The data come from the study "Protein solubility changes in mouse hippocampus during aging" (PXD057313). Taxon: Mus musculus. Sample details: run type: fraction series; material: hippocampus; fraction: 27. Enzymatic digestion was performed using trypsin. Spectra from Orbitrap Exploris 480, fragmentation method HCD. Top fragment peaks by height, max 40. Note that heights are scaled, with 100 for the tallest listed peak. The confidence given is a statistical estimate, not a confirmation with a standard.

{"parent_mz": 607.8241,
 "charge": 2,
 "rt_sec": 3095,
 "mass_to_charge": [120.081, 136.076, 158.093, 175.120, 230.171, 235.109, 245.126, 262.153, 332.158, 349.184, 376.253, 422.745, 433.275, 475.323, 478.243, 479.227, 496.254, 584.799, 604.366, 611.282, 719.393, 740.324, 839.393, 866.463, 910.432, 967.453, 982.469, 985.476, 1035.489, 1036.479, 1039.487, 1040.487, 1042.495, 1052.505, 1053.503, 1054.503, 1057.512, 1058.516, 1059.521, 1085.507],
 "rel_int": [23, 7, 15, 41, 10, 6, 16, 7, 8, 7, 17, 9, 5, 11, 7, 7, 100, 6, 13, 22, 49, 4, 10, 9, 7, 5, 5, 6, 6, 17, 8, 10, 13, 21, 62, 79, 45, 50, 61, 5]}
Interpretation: (tmtpro)-AVEDFSSR
Confidence: secure, 99%
Formula: C46[13C]7H84N12[15N]2O18 | Cleavages seen: 7 of 7 | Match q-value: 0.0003 | Species: Mus musculus | Measured neutral mass: 1213.634 Da | Order not fixed by the main ion series: none
Ion assignments: Imm-F at 120.081, y1-NH3 at 158.093, y1 at 175.120, internal FS at 235.109, y2-NH3 at 245.126, y2 at 262.153, y3-NH3 at 332.158, y3 at 349.184, b1 at 376.253, b2 at 475.323, y4-H2O at 478.243, y4-NH3 at 479.227, y4 at 496.254, b3 at 604.366, y5 at 611.282, b4 at 719.393, y6 at 740.324, y7 at 839.393, b5 at 866.463